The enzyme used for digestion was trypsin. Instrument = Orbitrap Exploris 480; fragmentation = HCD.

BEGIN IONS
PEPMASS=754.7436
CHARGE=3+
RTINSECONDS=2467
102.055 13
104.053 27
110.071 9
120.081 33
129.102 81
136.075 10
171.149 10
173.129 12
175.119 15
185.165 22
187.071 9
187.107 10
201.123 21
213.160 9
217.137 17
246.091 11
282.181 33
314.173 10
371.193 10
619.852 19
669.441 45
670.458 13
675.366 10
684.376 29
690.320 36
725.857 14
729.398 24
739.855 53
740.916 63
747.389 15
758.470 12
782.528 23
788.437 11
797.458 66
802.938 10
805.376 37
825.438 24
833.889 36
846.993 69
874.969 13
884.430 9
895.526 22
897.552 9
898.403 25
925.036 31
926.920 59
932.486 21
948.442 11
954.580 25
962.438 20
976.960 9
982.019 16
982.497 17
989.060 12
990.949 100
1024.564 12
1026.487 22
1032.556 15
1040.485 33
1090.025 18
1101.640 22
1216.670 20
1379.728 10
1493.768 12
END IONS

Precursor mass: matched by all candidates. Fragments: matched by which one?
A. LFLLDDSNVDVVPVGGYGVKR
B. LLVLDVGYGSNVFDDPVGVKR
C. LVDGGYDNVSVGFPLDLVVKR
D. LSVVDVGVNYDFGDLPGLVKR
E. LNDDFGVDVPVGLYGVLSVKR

Candidate D, LSVVDVGVNYDFGDLPGLVKR.

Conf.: 0.99
Annotated peaks:
120.081 imm(F)
136.075 imm(Y)
173.129 a2
175.119 y1
201.123 b2
282.181 b3-H2O
314.173 internal VVD
371.193 internal VDVG
669.441 y6
747.389 y13++
782.528 y7
825.438 y15++
874.969 y16++
897.552 y8
932.486 y17++
954.580 y9
982.019 y18++
1101.640 y10
1216.670 y11
1379.728 y12
1493.768 y13